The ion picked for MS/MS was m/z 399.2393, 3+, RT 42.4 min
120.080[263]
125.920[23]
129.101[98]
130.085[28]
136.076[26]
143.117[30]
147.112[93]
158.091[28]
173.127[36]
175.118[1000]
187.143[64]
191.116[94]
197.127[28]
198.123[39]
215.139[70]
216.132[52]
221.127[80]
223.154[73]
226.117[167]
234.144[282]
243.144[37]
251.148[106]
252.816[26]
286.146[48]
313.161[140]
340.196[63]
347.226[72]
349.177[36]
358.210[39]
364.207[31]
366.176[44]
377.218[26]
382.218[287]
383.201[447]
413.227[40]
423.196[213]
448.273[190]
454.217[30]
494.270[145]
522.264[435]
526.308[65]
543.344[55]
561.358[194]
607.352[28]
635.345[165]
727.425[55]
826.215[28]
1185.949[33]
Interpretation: HLGDVLLTISK [very strong]
Molecular formula: C54H94N14O16
Intensity explained: 39%
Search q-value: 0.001
Source protein: TPR_REGION domain-containing protein (ttc-37, Q9BKR2)
Position in protein: 661-671
Order not fixed by the main ion series: H1-L2, G3-D4
Fragment annotation:
- 522.264: b5
- 234.144: y2
- 423.196: b4
- 561.358: y5
- 448.273: y4
- 635.345: b6
- 494.270: a5
- 251.148: b2
- 129.101: y1-H2O
- 147.112: y1
- 223.154: a2
- 347.226: y3
- 543.344: y5-H2O
- 216.132: y2-H2O
- 130.085: y1-NH3
- 607.352: a6

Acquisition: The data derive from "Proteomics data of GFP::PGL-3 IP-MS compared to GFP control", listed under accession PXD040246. Material from Caenorhabditis elegans was analysed. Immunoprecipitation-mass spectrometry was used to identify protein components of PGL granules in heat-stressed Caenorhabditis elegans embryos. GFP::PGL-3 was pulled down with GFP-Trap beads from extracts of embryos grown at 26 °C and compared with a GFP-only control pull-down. The sample: material: embryos; treatment: heat stress (26 °C); extract: GFP-Trap immunoprecipitation. The proteins had been digested by trypsin. These are HCD spectra acquired on Orbitrap Exploris 480.